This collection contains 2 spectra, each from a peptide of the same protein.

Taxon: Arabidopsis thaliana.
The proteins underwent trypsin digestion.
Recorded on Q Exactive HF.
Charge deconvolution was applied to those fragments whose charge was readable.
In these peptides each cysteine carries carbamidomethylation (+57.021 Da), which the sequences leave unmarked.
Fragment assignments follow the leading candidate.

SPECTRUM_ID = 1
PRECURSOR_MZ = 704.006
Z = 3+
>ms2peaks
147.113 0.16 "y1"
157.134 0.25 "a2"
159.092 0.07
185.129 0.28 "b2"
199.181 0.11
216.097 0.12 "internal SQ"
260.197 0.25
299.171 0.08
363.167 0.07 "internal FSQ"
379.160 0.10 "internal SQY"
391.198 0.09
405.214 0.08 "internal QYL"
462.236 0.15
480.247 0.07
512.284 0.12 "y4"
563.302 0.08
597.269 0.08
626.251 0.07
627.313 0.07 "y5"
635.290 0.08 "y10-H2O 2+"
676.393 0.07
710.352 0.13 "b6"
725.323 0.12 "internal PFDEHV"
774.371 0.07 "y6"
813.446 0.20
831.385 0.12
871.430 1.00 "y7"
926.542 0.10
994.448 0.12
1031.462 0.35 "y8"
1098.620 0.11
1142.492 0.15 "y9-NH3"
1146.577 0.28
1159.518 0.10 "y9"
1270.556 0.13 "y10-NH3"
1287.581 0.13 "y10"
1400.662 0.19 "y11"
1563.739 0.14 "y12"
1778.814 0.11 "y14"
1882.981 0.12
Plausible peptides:
1. IAFSQYLQQCPFDEHVK: confident, 99%

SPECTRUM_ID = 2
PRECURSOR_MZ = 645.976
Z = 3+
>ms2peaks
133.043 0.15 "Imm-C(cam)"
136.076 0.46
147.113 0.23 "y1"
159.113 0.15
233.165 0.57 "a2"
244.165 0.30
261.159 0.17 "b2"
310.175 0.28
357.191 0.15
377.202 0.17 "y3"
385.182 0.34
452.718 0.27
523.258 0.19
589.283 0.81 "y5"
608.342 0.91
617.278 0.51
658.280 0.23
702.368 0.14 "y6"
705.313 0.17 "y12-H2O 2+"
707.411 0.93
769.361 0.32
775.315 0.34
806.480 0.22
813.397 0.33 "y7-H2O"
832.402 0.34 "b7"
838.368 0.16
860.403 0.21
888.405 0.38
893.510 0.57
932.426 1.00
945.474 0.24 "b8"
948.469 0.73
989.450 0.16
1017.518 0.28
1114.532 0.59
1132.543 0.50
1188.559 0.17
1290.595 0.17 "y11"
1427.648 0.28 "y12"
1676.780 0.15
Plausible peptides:
1. LFTFHADICT(+27.99)LPDTEK: probable, 90%

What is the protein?
Albumin (ALB, P02769, Bos taurus).

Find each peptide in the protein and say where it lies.
IAFSQYLQQCPFDEHVK (49-65), LFTFHADICTLPDTEK (529-544).

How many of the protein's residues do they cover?
The coverage comes to 33 of 607 residues, or 5%.